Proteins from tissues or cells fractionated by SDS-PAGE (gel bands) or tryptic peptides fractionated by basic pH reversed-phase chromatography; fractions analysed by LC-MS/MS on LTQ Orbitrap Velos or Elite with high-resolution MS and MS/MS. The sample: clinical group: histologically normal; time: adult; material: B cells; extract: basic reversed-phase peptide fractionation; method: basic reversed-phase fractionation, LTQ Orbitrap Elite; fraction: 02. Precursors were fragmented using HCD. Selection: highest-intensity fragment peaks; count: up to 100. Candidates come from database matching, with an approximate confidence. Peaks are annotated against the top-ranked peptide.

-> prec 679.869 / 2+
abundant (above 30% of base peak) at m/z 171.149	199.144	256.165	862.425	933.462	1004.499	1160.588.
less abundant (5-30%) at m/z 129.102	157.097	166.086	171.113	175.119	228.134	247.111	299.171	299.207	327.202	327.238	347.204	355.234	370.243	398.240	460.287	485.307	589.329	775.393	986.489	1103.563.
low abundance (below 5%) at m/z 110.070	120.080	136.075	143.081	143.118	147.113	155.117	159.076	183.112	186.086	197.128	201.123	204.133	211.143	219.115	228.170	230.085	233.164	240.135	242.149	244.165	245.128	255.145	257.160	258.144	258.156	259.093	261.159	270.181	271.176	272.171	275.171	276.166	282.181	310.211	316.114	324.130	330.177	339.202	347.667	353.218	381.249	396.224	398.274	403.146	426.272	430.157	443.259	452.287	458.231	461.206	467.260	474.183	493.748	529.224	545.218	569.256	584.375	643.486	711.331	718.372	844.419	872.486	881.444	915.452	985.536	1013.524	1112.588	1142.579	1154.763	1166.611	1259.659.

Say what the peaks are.
* 175.119 = y1 +R
* 276.166 = y2 +T
* 347.204 = y3 +A
* 460.287 = y4 +I
* 589.329 = y5 +E
* 718.372 = y6 +E
* 775.393 = y7 +G
* 862.425 = y8 +S
* 933.462 = y9 +A
* 1004.499 = y10 +A
* 1103.563 = y11 +V
* 1160.588 = y12 +G
* 1259.659 = y13 +V
* 199.144 = b2 +VV
* 256.165 = b3 +G
* 355.234 = b4 +V
* 426.272 = b5 +A
* 258.156 = y2-H2O
* 330.177 = y3-NH3
* 443.259 = y4-NH3
* 844.419 = y8-H2O
* 915.452 = y9-H2O
* 458.231 = y9-H2O(2+)
* 986.489 = y10-H2O
* 493.748 = y10-H2O(2+)
* 1142.579 = y12-H2O
* 1166.611 = b13-H2O
* 171.149 = a2
* 228.170 = a3
* 327.238 = a4
* 398.274 = a5
* 129.102 = internal VG-CO
* 143.081 = internal AA
* 143.118 = internal VA-CO
* 157.097 = internal VG
* 159.076 = internal AS
* 171.113 = internal VA
* 228.134 = internal GVA
* 242.149 = internal VAA
* 259.093 = internal EE
* 299.171 = internal GVAA
* 316.114 = internal GEE
* 327.202 = internal VGVA
* 403.146 = internal SGEE

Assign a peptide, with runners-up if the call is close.
VVGVAASGEEIATR
Estimated probability: 0.99

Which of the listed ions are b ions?
b2, b3, b4 and b5.

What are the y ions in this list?
y1, y2, y3, y4, y5, y6, y7, y8, y9, y10, y11, y12 and y13.

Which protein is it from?
Alcohol dehydrogenase class-3 (ADH5, P11766), residues 291 to 304.